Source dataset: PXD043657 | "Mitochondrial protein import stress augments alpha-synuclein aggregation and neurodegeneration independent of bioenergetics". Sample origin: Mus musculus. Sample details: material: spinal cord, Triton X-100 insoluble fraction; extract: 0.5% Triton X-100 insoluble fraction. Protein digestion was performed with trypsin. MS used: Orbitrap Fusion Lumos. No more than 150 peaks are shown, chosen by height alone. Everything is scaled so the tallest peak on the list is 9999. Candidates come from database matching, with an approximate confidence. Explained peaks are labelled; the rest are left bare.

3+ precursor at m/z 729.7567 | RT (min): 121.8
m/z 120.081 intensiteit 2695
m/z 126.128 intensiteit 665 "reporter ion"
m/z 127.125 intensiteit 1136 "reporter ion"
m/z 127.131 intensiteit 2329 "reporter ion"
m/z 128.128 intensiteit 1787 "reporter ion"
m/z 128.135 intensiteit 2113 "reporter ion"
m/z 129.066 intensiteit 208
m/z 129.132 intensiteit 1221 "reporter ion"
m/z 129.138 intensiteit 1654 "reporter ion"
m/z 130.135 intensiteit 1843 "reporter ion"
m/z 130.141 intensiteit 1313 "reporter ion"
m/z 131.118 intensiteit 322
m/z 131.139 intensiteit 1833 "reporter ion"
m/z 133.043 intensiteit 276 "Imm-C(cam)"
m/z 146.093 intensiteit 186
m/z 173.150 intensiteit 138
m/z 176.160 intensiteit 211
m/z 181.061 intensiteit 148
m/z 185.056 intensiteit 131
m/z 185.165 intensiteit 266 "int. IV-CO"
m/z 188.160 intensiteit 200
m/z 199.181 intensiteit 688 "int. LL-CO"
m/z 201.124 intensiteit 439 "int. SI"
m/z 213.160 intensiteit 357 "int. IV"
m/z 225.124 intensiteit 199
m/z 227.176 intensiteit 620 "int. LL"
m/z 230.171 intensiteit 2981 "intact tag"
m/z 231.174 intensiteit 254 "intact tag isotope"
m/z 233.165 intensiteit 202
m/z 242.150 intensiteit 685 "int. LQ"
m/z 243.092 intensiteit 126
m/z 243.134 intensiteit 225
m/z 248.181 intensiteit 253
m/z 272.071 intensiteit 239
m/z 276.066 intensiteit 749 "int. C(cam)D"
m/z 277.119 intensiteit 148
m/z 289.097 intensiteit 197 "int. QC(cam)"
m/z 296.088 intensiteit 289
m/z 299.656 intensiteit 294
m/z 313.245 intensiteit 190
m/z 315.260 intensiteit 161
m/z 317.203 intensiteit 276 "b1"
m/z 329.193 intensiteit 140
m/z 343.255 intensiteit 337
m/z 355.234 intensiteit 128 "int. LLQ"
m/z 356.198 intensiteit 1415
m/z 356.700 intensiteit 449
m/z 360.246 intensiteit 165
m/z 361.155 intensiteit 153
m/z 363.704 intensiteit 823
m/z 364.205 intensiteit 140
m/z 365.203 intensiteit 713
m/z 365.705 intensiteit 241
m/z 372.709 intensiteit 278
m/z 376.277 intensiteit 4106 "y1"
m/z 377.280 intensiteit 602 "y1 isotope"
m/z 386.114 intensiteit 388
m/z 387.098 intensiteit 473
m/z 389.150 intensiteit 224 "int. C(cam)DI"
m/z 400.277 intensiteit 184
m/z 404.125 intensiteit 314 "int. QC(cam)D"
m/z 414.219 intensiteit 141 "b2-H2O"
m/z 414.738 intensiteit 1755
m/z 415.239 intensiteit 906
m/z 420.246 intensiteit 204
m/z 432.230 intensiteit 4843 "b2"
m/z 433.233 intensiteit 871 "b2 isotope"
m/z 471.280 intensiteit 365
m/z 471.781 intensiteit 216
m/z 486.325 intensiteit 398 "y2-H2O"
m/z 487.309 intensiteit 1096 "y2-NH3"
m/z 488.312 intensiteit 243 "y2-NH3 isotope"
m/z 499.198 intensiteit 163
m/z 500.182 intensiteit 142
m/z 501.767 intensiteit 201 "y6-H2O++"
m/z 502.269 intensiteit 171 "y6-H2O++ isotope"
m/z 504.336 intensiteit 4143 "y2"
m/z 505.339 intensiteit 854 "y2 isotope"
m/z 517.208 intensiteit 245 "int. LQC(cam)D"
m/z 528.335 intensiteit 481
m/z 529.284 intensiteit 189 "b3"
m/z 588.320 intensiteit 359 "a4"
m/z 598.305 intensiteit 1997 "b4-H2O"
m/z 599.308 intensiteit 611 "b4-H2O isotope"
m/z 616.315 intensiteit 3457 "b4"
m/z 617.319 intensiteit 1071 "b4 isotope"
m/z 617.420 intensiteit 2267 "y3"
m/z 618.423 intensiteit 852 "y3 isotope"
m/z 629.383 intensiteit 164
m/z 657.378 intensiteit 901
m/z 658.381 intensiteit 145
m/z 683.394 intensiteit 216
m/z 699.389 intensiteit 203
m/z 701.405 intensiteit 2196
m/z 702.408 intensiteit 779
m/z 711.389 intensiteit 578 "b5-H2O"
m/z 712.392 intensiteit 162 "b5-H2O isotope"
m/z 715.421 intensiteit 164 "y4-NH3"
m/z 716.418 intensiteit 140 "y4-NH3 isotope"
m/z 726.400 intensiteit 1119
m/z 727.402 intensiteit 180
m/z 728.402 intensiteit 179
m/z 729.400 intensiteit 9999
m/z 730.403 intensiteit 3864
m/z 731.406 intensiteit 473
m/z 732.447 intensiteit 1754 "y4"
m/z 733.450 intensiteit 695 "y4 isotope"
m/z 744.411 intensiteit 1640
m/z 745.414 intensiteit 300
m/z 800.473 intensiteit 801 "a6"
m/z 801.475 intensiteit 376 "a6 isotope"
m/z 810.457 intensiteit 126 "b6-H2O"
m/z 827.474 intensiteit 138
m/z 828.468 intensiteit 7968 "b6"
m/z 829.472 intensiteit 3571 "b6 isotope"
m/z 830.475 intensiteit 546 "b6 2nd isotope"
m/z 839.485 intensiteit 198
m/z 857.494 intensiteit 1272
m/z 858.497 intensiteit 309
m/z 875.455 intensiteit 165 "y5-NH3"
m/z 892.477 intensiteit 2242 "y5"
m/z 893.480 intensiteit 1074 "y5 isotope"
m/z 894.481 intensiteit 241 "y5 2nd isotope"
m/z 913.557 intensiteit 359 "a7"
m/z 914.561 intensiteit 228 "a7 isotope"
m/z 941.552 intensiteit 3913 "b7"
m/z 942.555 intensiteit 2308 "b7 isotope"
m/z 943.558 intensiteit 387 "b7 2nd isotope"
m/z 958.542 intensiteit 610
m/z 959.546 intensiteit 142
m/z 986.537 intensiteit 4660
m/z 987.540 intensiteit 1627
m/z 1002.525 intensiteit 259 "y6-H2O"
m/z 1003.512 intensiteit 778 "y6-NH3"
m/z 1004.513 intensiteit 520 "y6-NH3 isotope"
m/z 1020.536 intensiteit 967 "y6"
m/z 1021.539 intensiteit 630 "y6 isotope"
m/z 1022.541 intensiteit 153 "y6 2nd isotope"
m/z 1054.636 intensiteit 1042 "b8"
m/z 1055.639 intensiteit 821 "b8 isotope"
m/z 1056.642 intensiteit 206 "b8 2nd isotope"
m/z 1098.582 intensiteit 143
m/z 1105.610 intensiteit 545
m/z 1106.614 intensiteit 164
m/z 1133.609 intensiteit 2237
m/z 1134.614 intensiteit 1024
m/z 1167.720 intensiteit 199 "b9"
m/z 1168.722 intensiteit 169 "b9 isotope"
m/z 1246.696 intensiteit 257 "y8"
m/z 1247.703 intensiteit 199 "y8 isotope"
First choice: (tmt)-SDPSIVLLLQC(cam)DIQK(tmt)
Estimated confidence: high
Competing matches: none close
Monoisotopic mass: 2186.2386 Da; Observed mass: 2186.248 Da; Order not shown by the fragments: I5-V6